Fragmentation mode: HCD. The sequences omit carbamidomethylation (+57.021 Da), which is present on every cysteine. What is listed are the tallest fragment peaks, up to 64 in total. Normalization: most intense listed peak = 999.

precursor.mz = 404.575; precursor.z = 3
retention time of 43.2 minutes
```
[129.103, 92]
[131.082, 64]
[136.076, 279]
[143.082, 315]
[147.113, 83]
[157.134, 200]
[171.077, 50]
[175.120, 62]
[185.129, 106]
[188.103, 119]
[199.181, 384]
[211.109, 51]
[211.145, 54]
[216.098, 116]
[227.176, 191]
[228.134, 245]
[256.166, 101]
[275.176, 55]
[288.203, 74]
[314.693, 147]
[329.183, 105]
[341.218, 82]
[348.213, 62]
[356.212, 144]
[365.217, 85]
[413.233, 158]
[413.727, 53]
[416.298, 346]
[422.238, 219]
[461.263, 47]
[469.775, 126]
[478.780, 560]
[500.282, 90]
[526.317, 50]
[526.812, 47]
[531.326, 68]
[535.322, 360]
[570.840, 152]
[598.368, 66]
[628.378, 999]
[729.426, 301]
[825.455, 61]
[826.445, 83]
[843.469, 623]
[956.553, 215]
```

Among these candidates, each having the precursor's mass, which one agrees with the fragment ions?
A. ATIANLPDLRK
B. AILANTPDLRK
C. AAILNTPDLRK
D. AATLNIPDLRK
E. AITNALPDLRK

C, namely AAILNTPDLRK. The b and y ion matches total 6 for A, 11 for B, 15 for C, 8 for D and 7 for E.

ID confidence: 0.99
Peak assignments:
ion	m/z
y5	628.378
y7	843.469
y8²⁺	478.780
int. IL-CO	199.181
y9²⁺	535.322
y3	416.298
b2	143.082
y6	729.426
int. LN	228.134
y7²⁺	422.238
y8	956.553
int. AI-CO	157.134
int. IL	227.176
y7-H2O²⁺	413.233
y10²⁺	570.840
y5²⁺	314.693
y6-H2O²⁺	356.212
y8-H2O²⁺	469.775
int. NT-CO	188.103
int. NT	216.098
int. AI	185.129
int. LNT	329.183
b3	256.166
y1-H2O	129.103
y6²⁺	365.217
y1	147.113
y7-NH3	826.445
int. ILN	341.218
y4	531.326
y7-H2O	825.455
y7-NH3²⁺	413.727
y9-H2O²⁺	526.317
y9-NH3²⁺	526.812